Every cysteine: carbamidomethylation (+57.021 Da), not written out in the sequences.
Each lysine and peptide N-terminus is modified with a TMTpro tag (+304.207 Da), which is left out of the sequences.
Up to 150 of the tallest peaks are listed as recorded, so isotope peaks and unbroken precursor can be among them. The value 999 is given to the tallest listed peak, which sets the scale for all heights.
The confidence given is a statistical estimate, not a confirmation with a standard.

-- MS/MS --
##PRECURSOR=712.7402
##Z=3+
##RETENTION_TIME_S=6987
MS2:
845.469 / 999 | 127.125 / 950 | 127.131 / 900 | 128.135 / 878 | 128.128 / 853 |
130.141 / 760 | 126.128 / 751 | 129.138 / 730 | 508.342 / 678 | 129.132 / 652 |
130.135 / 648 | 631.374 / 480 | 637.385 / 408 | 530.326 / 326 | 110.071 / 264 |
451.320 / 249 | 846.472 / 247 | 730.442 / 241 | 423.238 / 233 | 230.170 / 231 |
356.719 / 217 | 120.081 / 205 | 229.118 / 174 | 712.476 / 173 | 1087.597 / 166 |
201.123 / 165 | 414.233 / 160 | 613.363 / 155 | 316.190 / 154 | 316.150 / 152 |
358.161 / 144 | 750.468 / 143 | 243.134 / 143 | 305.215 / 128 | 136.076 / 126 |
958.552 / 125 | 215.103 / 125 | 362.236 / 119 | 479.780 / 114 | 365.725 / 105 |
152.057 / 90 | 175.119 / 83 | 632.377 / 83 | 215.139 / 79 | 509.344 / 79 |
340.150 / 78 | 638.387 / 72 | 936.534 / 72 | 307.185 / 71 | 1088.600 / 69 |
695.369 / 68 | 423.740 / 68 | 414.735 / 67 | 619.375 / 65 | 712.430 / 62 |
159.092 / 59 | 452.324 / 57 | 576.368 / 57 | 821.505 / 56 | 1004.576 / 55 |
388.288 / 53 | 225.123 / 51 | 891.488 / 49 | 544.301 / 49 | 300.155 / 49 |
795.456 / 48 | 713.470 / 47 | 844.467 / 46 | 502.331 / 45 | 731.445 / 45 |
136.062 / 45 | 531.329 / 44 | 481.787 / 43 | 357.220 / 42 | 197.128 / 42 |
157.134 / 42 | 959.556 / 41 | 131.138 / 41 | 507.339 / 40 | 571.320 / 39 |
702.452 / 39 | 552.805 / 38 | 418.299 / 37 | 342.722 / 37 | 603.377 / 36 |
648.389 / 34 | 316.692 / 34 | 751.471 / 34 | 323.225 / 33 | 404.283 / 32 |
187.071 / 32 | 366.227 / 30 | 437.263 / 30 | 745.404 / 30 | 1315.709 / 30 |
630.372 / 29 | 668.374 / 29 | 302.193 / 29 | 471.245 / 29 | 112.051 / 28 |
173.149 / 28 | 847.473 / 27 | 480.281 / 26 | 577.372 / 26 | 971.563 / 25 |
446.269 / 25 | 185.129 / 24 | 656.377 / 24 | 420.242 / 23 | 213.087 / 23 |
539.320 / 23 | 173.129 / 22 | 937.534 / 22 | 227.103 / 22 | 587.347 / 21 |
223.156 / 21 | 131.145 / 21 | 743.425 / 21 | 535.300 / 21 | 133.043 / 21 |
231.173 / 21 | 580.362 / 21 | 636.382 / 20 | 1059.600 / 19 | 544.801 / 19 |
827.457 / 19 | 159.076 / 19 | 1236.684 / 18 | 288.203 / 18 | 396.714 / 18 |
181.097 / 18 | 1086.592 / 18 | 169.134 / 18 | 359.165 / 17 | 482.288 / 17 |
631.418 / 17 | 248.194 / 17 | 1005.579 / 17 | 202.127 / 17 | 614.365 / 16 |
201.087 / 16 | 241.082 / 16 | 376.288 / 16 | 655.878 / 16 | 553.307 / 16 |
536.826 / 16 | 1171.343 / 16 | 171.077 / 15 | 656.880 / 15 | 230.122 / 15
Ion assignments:
451.320	y1
508.342	y2
637.385	y3
750.468	y4
821.505	y5
936.534	y6
362.236	b1
530.326	b3
631.374	b4
730.442	b5
845.469	b6
958.552	b7
1087.597	b8
1315.709	b10
619.375	y3-H2O
695.369	y10-NH3++
613.363	b4-H2O
827.457	b6-H2O
502.331	a3
603.377	a4
702.452	a5
1059.600	a8
157.134	internal AL-CO
159.076	internal DA-CO
173.129	internal TV-CO
185.129	internal AL
187.071	internal DA
201.123	internal TV
215.103	internal VD
215.139	internal LE-CO
225.123	internal LE-H2O
229.118	internal DL
243.134	internal LE
300.155	internal LDA
316.150	internal TVD
340.150	internal DLE-H2O
358.161	internal DLE
471.245	internal DLEL
305.215	whole tag
126.128	tag reporter
127.125	tag reporter
127.131	tag reporter
128.128	tag reporter
128.135	tag reporter
129.132	tag reporter
129.138	tag reporter
130.135	tag reporter
130.141	tag reporter
131.138	tag reporter
131.145	tag reporter
202.127	internal TV 13C
230.122	internal DL 13C
359.165	internal DLE 13C
452.324	y1 13C
509.344	y2 13C
531.329	b3 13C
614.365	b4-H2O 13C
632.377	b4 13C
638.387	y3 13C
731.445	b5 13C
751.471	y4 13C
846.472	b6 13C
847.473	b6 13C2
937.534	y6 13C
959.556	b7 13C
1088.600	b8 13C
Rank 1: GPATVDLELDALEGK 0.99
Mass error: +0.8 ppm; Matched intensity: 76%; Bond coverage: 13 of 14; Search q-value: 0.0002; Source protein: Zinc finger and BTB domain-containing protein 10 (ZBTB10, Q96DT7); Residues: 157-171; Precursor neutral mass: 2135.199 Da; Stretches of unproven order: P2-A3

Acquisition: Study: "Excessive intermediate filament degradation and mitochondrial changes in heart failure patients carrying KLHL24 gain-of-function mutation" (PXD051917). Sample origin: Homo sapiens. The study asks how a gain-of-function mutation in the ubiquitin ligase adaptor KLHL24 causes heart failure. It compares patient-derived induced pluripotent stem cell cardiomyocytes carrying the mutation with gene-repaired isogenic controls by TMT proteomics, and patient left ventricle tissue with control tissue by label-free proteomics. Digestion was done with trypsin. How were the spectra acquired? On Orbitrap Exploris 480, using HCD.